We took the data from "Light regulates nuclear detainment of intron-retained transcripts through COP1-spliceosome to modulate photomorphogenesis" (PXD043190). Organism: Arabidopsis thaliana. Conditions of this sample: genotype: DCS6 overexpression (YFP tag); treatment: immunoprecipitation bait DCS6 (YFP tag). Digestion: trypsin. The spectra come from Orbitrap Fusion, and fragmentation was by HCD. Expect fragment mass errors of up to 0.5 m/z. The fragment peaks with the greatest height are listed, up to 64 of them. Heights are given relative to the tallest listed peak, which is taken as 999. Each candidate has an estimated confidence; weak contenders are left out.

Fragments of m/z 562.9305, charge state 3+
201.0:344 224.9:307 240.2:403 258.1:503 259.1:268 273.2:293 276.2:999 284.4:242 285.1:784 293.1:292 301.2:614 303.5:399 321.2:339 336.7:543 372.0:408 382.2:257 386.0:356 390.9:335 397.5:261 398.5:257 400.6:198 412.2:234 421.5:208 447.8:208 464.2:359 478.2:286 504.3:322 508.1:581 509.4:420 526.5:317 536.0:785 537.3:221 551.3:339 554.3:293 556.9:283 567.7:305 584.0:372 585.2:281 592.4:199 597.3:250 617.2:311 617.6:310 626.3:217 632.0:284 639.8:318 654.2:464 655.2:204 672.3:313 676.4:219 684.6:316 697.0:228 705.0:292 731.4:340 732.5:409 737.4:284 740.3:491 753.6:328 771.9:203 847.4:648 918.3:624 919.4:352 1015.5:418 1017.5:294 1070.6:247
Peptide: YHFHSPADDLLDEK, very strong, 99%
Modified residues: none
Elemental formula: C76H107N19O25
Calculated monoisotopic mass: 1685.7686 Da
Error: +0.7 ppm
Explained intensity: 36%
Bonds covered: 10 of 13
Annotated peaks: 224.9 b3++, 273.2 a2, 276.2 y2, 293.1 b4++, 301.2 b2, 336.7 b5++, 478.2 b8++, 504.3 y4, 536.0 b9++, 585.2 b4, 592.4 b10++, 617.2 y5, 672.3 b5, 732.5 y6, 847.4 y7, 918.3 y8, 919.4 y8 isotope, 1015.5 y9, 1070.6 b9